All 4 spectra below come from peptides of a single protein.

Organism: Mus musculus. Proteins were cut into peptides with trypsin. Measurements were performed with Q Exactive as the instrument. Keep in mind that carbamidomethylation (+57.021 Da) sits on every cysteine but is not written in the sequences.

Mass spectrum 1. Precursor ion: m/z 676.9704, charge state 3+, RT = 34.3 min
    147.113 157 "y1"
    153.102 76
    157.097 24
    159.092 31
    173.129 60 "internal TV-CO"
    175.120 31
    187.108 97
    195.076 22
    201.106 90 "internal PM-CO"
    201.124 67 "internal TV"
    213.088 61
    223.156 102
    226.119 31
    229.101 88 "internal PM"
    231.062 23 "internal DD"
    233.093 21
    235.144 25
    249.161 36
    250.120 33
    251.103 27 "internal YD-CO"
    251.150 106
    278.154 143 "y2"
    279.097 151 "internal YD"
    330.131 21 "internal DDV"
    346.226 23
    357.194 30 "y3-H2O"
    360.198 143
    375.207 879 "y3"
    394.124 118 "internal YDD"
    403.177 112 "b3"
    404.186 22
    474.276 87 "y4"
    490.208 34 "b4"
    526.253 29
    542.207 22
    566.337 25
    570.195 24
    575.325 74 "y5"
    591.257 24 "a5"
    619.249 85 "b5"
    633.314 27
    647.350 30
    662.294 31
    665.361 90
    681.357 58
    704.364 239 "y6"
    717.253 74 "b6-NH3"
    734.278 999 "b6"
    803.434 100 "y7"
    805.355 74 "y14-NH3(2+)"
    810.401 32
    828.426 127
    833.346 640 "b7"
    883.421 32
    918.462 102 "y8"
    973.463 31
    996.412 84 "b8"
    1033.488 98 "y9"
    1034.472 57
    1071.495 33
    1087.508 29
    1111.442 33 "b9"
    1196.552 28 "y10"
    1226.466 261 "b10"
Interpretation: RMDSEDVYDDVETVPMK - near certain, 99%

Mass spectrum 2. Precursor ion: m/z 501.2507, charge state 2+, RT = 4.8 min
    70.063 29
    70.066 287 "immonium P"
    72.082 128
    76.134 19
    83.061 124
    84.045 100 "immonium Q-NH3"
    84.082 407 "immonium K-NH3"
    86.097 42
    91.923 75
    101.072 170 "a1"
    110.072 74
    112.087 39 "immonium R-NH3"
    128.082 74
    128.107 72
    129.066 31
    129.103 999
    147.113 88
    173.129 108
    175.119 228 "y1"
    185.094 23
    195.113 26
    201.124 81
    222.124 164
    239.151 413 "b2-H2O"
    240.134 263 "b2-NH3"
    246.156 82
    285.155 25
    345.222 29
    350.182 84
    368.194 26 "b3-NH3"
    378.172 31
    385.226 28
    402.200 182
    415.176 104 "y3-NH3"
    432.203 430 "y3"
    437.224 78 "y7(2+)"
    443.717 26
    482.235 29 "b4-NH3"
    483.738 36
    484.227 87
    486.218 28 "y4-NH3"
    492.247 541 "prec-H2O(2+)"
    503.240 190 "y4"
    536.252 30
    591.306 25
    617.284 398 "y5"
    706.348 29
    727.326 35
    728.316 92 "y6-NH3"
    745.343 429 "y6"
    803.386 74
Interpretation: QKQNAPCR - near certain, 99%

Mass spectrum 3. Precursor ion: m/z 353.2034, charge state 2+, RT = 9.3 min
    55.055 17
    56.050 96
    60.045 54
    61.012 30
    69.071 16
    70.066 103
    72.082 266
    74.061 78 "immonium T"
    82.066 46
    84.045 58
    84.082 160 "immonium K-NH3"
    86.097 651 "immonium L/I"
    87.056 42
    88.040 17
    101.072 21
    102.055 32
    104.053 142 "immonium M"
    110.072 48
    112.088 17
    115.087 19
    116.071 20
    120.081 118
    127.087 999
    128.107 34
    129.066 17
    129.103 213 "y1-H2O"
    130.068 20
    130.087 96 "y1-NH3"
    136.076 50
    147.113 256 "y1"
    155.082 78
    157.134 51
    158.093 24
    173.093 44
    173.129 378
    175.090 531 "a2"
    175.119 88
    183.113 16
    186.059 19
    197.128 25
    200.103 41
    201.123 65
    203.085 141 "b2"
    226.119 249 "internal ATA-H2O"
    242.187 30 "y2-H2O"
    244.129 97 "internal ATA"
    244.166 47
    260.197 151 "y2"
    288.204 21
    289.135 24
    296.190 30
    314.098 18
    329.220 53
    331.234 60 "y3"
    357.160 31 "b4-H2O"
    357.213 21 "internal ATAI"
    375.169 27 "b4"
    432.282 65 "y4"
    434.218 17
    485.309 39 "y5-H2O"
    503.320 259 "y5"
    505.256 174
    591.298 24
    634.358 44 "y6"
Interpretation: AMATAIK - near certain, 99%

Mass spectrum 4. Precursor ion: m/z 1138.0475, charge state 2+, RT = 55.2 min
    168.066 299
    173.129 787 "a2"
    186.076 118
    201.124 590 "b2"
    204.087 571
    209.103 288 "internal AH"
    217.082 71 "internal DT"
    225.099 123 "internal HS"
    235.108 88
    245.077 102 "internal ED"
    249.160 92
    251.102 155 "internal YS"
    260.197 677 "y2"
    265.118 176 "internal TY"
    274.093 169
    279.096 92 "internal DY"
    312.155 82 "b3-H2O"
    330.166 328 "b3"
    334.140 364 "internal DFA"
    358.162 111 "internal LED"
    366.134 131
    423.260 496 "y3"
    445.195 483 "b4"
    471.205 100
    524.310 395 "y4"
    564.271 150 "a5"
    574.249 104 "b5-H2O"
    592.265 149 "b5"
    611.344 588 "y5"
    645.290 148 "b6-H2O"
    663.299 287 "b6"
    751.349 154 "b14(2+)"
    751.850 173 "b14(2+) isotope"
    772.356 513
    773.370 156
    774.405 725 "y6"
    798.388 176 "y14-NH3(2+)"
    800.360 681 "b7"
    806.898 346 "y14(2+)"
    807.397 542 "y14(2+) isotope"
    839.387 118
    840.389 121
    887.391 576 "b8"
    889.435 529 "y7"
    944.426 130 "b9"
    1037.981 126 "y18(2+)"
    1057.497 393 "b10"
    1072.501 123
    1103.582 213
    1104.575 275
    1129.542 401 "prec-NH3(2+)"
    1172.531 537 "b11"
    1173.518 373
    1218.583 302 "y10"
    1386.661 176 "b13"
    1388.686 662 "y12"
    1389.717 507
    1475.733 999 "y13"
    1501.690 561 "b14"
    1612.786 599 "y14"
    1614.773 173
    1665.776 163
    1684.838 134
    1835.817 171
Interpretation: SLEDFAHSGIDTIDYSTYLK - near certain, 99%

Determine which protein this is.
Prominin-1 (Prom1, O54990).

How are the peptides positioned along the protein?
QKQNAPCR (148-155), AMATAIK (259-265), SLEDFAHSGIDTIDYSTYLK (619-638), RMDSEDVYDDVETVPMK (823-839).

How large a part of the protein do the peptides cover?
Of 867 residues, they cover 52 (6%).